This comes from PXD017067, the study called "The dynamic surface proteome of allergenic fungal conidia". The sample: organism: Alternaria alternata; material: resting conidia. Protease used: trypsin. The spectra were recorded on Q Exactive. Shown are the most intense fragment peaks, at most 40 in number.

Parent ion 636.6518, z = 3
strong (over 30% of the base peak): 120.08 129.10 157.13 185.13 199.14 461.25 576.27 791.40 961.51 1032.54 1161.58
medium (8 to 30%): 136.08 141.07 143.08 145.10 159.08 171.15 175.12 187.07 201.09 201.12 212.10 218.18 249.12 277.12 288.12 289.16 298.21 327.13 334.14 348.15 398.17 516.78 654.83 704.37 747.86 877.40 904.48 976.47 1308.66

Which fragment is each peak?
{"y(1) +R": 175.12, "y(4) +GQT": 461.25, "y(5) +D": 576.27, "y(6) +K": 704.37, "y(7) +S": 791.40, "y(8) +I": 904.48, "y(9) +G": 961.51, "y(10) +A": 1032.54, "y(10)++": 516.78, "y(11) +E": 1161.58, "y(12) +F": 1308.66, "y(12)++": 654.83, "y(14)++ +GE": 747.86, "b(2) +IA": 185.13, "a(2)": 157.13, "int GT-H2O": 141.07, "int AA": 143.08, "int GT": 159.08, "int GE": 187.07, "int EA": 201.09, "int IS": 201.12, "int EF-CO": 249.12, "int EF": 277.12, "int TGE": 288.12, "int GEF": 334.14, "int FEA": 348.15, "imm F": 120.08}

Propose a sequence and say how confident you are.
IAAGTGEFEAGISKDGQTR
Probability: 99%